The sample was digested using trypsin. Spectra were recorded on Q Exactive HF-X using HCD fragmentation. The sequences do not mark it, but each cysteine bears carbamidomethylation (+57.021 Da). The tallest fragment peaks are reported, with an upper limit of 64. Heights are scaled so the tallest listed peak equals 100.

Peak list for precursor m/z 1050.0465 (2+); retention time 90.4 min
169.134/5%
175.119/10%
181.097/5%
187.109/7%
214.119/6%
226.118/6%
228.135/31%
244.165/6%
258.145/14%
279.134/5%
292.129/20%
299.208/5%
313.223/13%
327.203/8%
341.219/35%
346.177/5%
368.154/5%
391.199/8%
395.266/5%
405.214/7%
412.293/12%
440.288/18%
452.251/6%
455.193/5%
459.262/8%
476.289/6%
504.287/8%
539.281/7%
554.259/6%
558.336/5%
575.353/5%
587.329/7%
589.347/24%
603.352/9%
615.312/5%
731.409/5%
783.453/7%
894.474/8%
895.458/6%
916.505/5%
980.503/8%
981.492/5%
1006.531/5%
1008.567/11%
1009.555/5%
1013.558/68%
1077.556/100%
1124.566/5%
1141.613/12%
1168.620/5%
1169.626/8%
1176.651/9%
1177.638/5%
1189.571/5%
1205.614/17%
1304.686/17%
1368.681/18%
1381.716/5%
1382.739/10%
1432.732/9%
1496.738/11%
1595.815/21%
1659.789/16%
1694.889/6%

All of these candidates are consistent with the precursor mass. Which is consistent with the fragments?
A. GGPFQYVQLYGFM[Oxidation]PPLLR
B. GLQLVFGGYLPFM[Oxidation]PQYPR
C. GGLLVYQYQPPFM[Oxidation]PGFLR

It's C: GGLLVYQYQPPFM[Oxidation]PGFLR. b and y ions matched to peaks: 1 for A, 1 for B and 15 for C.

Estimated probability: 0.99
Annotation:
175.119  y1
226.118  QP internal
228.135  b3
292.129  YQ internal
313.223  a4
341.219  b4
391.199  VYQ internal
412.293  a5
440.288  b5
455.193  YQY internal
539.281  y9++
554.259  VYQY internal
575.353  a6
589.347  y5
603.352  b6
731.409  b7
894.474  b8
916.505  y8-CH4SO
980.503  y8
1013.558  y9-CH4SO
1077.556  y9
1141.613  y10-CH4SO
1205.614  y10
1304.686  y11-CH4SO
1368.681  y11
1432.732  y12-CH4SO
1496.738  y12
1659.789  y13